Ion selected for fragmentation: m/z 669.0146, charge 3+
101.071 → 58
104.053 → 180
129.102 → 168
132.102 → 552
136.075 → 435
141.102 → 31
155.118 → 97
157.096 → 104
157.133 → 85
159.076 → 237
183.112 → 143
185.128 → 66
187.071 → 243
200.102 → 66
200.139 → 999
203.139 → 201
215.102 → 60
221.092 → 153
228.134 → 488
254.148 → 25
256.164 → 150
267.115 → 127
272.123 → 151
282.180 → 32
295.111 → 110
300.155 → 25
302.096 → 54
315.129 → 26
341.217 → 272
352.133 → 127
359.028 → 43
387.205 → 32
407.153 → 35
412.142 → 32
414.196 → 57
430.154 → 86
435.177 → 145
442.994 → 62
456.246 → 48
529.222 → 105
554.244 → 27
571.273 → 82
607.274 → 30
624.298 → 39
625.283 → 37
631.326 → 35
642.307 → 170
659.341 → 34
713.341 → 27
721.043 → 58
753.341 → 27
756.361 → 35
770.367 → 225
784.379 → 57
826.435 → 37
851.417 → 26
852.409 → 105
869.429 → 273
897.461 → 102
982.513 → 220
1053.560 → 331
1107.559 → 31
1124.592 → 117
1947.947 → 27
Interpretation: NLIDDAQVLAALMYGVDAL, 99%
Mods: none
Chemical formula: C89H145N21O29S
Mass error: -0.9 ppm
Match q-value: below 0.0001
Protein: ArgE/DapE family peptidase (HMPREF9195_02074, A0AA87TE75)
Protein positions: 393-411
Residues the ladder does not order: N1-L2, L12-D17
Fragment matches:
132.102 → y1
203.139 → y2
228.134 → b2
341.217 → b3
456.246 → b4
571.273 → b5
642.307 → b6
770.367 → b7
869.429 → b8
982.513 → b9
1053.560 → b10
1124.592 → b11
185.128 → y2-H2O
300.155 → y3-H2O
554.244 → b5-NH3
624.298 → b6-H2O
625.283 → b6-NH3
753.341 → b7-NH3
851.417 → b8-H2O
852.409 → b8-NH3
1107.559 → b11-NH3
200.139 → a2
129.102 → internal GV-CO
157.096 → internal GV
159.076 → internal DA-CO
187.071 → internal DA
200.102 → internal AQ
215.102 → internal VD
221.092 → internal YG
256.164 → internal LAA
267.115 → internal MY-CO
272.123 → internal GVD
295.111 → internal MY
302.096 → internal DDA
315.129 → internal DAQ
352.133 → internal MYG
387.205 → internal AALM
414.196 → internal DAQV
430.154 → internal DDAQ
101.071 → imm Q
104.053 → imm M
136.075 → imm Y

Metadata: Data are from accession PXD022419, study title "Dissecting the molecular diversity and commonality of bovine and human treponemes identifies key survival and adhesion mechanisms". Protease used: trypsin. The measurements were made on Q Exactive.